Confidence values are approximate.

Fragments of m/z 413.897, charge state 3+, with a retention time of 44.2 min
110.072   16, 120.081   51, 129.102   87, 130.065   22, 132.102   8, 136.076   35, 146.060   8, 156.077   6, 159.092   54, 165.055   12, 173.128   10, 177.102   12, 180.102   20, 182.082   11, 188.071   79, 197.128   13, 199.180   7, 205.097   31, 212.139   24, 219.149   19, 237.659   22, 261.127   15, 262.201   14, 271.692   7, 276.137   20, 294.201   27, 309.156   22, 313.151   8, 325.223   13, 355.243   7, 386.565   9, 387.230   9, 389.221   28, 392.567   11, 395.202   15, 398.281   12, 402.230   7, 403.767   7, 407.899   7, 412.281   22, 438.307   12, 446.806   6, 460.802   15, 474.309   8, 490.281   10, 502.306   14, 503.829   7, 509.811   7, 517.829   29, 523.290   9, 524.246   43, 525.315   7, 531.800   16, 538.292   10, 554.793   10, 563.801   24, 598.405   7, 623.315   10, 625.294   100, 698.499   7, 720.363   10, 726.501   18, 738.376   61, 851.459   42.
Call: LM[Oxidation]KILTERGY 0.99
Modified residues: oxidation on M2
Molecular formula: C55H94N14O16S
Calculated monoisotopic mass: 1238.6693 Da
Matched intensity: 39%
Backbone bonds with an ion: 8 of 9
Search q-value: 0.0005
Interpreted peaks: {"136.076": "imm Y", "182.082": "y(1)", "197.128": "b(2)-CH4SO", "261.127": "b(2)", "313.151": "y(5)++", "325.223": "b(3)-CH4SO", "389.221": "b(3)", "392.567": "precursor-CH4SO+++", "395.202": "y(3)", "438.307": "b(4)-CH4SO", "474.309": "a(4)", "490.281": "y(8)++", "502.306": "b(4)", "524.246": "y(4)", "531.800": "y(9)-CH4SO++", "554.793": "y(9)-H2O++", "563.801": "y(9)++", "625.294": "y(5)", "720.363": "y(6)-H2O", "738.376": "y(6)", "851.459": "y(7)"}

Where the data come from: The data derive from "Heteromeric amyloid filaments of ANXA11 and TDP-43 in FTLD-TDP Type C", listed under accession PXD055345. Material from Homo sapiens was analysed. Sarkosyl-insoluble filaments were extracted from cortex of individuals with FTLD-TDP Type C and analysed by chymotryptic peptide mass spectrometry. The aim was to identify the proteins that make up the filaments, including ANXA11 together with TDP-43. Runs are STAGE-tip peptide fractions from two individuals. Proteins were proteolysed with chymotrypsin. The fragmentation method was HCD, and the measurements were made on Q Exactive Plus.